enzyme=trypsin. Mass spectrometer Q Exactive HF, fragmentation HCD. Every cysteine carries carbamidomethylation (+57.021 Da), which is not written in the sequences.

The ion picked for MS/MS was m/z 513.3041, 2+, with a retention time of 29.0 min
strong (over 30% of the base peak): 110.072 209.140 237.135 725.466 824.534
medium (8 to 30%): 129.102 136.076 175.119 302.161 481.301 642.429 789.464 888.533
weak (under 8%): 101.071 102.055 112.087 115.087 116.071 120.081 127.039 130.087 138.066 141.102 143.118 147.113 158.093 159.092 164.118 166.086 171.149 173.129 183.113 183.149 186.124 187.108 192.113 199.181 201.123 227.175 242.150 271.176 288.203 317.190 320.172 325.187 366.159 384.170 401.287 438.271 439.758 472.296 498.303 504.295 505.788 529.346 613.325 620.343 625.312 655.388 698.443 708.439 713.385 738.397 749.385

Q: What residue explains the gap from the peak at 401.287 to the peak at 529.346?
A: The interval measures 128.059 and matches glutamine (Q), residue mass 128.059.

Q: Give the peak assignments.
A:
101.071: Q immonium
110.072: H immonium
112.087: R-17 immonium
158.093: y1-17
175.119: y1
199.181: LL-28 internal
209.140: a2
227.175: LL internal
237.135: b2
242.150: LQ internal
271.176: y2-17
288.203: y2
320.172: b3-64
366.159: b3-18
384.170: b3
401.287: y3
481.301: p-64(2+)
504.295: p-18(2+)
529.346: y4
625.312: b5
642.429: y5
725.466: y6-64
738.397: b6
789.464: y6
824.534: y7-64
888.533: y7

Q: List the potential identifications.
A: HVM(+15.99)LQLLR
Confidence: 99%
Other candidates: n/a